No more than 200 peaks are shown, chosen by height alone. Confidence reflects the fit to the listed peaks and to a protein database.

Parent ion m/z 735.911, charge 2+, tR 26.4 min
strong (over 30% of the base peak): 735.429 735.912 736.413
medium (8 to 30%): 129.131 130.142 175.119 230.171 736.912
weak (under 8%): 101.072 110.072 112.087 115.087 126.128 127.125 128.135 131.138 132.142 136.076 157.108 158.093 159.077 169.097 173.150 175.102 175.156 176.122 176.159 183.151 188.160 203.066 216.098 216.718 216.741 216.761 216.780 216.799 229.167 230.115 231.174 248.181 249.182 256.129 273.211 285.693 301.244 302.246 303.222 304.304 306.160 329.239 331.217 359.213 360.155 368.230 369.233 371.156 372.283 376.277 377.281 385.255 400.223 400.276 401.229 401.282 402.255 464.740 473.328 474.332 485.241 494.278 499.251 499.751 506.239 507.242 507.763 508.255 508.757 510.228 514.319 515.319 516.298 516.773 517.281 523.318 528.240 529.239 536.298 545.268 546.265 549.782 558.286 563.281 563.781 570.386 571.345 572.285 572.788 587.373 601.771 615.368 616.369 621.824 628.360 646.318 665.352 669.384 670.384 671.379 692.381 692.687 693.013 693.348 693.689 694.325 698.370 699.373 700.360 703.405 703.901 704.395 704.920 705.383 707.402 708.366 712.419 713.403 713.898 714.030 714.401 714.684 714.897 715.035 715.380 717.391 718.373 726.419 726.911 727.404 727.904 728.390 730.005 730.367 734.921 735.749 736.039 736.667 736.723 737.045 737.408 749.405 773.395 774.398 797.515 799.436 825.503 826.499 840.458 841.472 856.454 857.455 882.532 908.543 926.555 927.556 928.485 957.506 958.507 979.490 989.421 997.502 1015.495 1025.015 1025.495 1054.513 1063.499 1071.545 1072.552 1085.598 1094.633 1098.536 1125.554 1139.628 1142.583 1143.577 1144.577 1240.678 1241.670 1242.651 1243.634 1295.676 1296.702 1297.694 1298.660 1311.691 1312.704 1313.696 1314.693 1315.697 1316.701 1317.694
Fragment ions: 175.119 is y1 +R, 545.268 is y5, 646.318 is y6 +T, 856.454 is y8 +PL, 957.506 is y9 +T, 1071.545 is y10 +N, 1142.583 is y11 +A, 329.239 is b1 +(tmt)-V, 400.276 is b2 +A, 514.319 is b3 +N, 615.368 is b4 +T, 712.419 is b5 +P, 825.503 is b6 +L, 926.555 is b7 +T, 1094.633 is b9 +PA, 1296.702 is b11 +SD, 157.108 is y1-H2O, 158.093 is y1-NH3, 360.155 is y3-NH3, 528.240 is y5-NH3, 1054.513 is y10-NH3, 1125.554 is y11-NH3, 563.281 is y11-NH3++, 908.543 is b7-H2O, 301.244 is a1, 372.283 is a2, 587.373 is a4, 797.515 is a6, 726.911 is precursor-H2O++, 727.404 is precursor-NH3++, 735.912 is precursor++, 159.077 is AS internal, 169.097 is PA internal, 203.066 is SD internal, 216.098 is NT internal, 256.129 is PAS internal, 371.156 is PASD internal, 112.087 is imm. R-NH3, 230.171 is whole tag, 126.128 is tag reporter, 127.125 is tag reporter, 128.135 is tag reporter, 129.131 is tag reporter, 130.142 is tag reporter, 131.138 is tag reporter, 132.142 is tag reporter 13C, 176.122 is y1 13C, 231.174 is whole tag 13C, 302.246 is a1 13C, 401.282 is b2 13C, 515.319 is b3 13C, 529.239 is y5-NH3 13C, 563.781 is y11-NH3++ 13C, 616.369 is b4 13C, 727.904 is precursor-NH3++ 13C, 736.413 is precursor++ 13C, 736.912 is precursor++ 13C2, 737.408 is precursor++ 13C3, 826.499 is b6 13C, 857.455 is y8 13C, 927.556 is b7 13C, 958.507 is y9 13C, 1072.552 is y10 13C, 1143.577 is y11 13C, 1144.577 is y11 13C2
Candidate sequences:
1. (tmt)-VANTPLTPASDR: 99%
PTMs: a TMT 6/10/11-plex tag on the N-terminus
Formula: C60[13C]4H108N17[15N]O21
Calculated mass: 1469.8041 Da
Matched intensity: 68%
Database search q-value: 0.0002
From protein: Zinc fingers and homeoboxes protein 2 (Zhx2, Q80VX4)
Organism: Rattus norvegicus
Observed mass: 1469.807 Da

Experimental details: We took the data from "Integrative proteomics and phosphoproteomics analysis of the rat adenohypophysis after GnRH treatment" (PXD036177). The sample material stems from Rattus norvegicus. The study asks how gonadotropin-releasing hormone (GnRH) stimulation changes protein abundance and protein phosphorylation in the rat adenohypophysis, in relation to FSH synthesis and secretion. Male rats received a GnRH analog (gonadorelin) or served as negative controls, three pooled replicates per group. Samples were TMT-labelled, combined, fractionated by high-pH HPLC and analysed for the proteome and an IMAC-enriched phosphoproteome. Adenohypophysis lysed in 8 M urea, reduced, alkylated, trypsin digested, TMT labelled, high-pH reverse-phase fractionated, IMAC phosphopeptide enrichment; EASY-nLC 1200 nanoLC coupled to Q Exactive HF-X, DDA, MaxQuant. Experimental condition: material: adenohypophysis; multiplexed conditions: negative control and GnRH (gonadorelin) treated. The proteins were cleaved with trypsin. How were the ions fragmented? By HCD.